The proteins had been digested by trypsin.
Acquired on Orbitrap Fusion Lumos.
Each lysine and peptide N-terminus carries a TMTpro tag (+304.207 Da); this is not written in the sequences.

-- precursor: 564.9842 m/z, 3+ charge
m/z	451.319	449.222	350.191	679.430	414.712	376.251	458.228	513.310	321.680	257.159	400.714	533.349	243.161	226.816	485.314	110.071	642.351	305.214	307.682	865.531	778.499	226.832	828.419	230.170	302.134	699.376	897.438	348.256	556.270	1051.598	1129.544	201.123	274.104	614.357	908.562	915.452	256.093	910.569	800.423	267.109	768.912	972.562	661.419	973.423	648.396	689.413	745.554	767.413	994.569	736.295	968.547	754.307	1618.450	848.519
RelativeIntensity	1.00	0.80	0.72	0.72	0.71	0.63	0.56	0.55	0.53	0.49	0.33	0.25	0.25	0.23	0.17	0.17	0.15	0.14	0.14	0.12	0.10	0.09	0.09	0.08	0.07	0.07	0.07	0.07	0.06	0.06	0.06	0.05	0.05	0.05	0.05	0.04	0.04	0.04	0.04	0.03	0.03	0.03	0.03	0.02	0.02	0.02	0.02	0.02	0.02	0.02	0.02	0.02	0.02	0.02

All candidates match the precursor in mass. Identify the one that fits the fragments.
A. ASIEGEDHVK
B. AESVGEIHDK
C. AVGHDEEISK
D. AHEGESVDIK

Option: D; peptide: AHEGESVDIK.

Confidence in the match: very strong
Fragment assignments: [(110.071, "immonium H"), (256.093, "int(GES-H2O)"), (257.159, "b2^2"), (267.109, "int(HE)"), (274.104, "int(GES)"), (302.134, "int(SVD)"), (305.214, "intact tag"), (321.680, "b3^2"), (348.256, "a1"), (350.191, "b4^2"), (376.251, "b1"), (414.712, "b5^2"), (449.222, "b6-H2O^2"), (451.319, "y1"), (458.228, "b6^2"), (485.314, "a2"), (513.310, "b2"), (556.270, "b8-H2O^2"), (614.357, "a3"), (642.351, "b3"), (661.419, "y3-H2O"), (679.430, "y3"), (699.376, "b4"), (778.499, "y4"), (800.423, "a5"), (828.419, "b5"), (865.531, "y5"), (897.438, "b6-H2O"), (915.452, "b6"), (994.569, "y6"), (1051.598, "y7"), (1129.544, "b8")]